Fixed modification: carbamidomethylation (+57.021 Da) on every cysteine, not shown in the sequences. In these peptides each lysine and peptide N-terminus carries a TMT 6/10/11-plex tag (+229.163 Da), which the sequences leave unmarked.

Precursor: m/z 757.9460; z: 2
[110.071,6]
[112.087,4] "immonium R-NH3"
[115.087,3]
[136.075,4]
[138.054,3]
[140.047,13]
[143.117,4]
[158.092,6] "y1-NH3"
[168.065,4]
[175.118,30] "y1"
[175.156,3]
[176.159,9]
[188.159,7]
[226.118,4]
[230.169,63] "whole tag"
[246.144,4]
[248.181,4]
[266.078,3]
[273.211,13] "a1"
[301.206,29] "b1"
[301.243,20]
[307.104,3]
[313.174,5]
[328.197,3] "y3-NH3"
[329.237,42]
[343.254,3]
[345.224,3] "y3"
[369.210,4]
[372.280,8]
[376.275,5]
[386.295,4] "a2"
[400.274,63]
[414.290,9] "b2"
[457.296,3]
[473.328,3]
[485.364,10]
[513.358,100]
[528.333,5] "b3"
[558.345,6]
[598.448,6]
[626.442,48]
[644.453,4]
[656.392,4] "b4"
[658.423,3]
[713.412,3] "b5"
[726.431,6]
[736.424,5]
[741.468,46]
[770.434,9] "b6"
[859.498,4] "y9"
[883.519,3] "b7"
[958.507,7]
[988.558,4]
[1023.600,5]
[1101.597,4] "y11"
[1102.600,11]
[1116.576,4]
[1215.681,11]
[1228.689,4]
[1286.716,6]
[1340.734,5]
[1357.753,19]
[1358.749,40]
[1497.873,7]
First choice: AINQGGLTSVGIR - near certain, 99%
Formula: C62[13C]4H116N19[15N]O20 | Error: -0.3 ppm | Explained intensity: 25% | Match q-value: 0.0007 | From protein: Proteasome subunit alpha type (NEMVEDRAFT_v1g238636, A7RIX7) | Precursor neutral mass: 1513.877 Da | Order not fixed by the main ion series: T8-V10, G11-I12

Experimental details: The material is from Nematostella vectensis. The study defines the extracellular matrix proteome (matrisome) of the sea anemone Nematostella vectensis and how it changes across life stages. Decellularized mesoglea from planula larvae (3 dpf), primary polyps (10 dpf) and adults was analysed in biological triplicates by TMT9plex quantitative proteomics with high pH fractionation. Proteolysis: trypsin. For these measurements the instrument was Q Exactive.